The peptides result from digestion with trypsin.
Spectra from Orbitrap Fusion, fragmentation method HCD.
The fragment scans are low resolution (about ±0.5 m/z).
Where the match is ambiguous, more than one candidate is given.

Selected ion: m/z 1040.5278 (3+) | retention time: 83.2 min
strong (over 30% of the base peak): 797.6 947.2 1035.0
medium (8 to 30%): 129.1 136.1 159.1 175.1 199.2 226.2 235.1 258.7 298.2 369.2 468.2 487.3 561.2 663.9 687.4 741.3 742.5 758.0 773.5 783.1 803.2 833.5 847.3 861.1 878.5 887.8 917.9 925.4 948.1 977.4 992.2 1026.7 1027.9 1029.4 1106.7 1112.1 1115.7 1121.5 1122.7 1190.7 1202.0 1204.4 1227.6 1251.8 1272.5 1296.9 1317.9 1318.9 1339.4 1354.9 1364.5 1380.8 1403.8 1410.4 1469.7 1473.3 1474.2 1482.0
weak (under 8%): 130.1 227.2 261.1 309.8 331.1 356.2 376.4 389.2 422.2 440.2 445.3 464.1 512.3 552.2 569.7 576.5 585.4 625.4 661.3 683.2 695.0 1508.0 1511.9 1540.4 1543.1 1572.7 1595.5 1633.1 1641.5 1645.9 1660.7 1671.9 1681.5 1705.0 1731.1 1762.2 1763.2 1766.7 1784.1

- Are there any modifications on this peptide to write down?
  Yes, it carries cyclisation to pyroglutamate on the N-terminus.

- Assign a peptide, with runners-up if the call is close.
  * (pyro)-QQEVFDLIRDHISQTGMPPTRAEIAQR 99%

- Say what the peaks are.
  175.1: y1 | 356.2: y3-H2O | 369.2: b3 | 440.2: a4 | 468.2: b4 | 487.3: y4 | 663.9: y12 2+ | 687.4: y6 | 783.1: b13 2+ | 797.6: y21 3+ | 847.3: b14 2+ | 878.5: y16 2+ or b23 3+ | 917.9: y24 3+ or b16-NH3 2+ | 947.2: y17 2+ | 1035.0: precursor-H2O 3+ | 1227.6: b10 | 1364.5: b11 | 1473.3: b26 2+

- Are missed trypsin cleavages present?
  Yes, 2: after R9 and R21.